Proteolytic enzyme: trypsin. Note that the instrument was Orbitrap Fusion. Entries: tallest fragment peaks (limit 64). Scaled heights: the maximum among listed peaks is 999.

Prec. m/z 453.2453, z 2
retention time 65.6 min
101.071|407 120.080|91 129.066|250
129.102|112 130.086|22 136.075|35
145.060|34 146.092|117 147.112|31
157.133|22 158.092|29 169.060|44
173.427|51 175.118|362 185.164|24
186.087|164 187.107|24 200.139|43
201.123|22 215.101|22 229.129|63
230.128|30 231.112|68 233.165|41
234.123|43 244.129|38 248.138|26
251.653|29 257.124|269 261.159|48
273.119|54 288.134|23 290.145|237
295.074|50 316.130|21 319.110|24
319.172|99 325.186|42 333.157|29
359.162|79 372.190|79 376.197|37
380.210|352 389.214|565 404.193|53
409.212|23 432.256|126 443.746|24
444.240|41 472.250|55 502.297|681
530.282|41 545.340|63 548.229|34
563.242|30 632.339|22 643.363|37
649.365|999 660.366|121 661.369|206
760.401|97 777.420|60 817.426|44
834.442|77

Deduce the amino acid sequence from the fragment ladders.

The neutral mass is 904.476 Da for the 2+ precursor at m/z 453.2453.

y series | from C-terminus | start H2O + H+ (19.018):
y1 175.118: +156.100 = R
y2 290.145: +115.027 = D
y3 389.214: +99.069 = V
y4 502.297: +113.083 = L/I
y5 649.365: +147.068 = F
y6 777.420: +128.055 = Q
y7 834.442: +57.022 = G
Step from the final y ion to the whole peptide (MH+): 71.04 = A

b ions in order from the N-terminus, measured from a proton (1.007):
b? 129.066: +128.059 = possibly Q, or A + G
b? 257.124: +128.058 = Q
b? 404.193: +147.069 = F

The spectrum matches AGQFLVDR, whose calculated mass is 904.477 Da. Note that the steps do not separate L from I.

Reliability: almost certain
Interpreted peaks:
m/z 649.365: y5+
m/z 502.297: y4+
m/z 389.214: y3+
m/z 101.071: a2+
m/z 175.118: y1+
m/z 380.210: y6-H2O++
m/z 257.124: b3+
m/z 129.066: b2+
m/z 290.145: y2+
m/z 186.087: int. GQ
m/z 760.401: y6-NH3+
m/z 120.080: Imm-F
m/z 372.190: y3-NH3+
m/z 834.442: y7+
m/z 229.129: a3+
m/z 777.420: y6+
m/z 273.119: y2-NH3+
m/z 404.193: b4+
m/z 261.159: int. FL
m/z 325.186: y5++
m/z 233.165: int. FL-CO
m/z 444.240: precursor-H2O++
m/z 376.197: a4+
m/z 251.653: y4++
m/z 333.157: int. GQF
m/z 158.092: y1-NH3+
m/z 187.107: int. VD-CO
m/z 409.212: y7-NH3++
m/z 632.339: y5-NH3+
m/z 215.101: int. VD
Likely also present: SGVDIIGSR [z=2] - b2+ 145.060, b3+ 244.129, y3+ 319.172, y4+ 432.256, y5+ 545.340, y6+ 660.366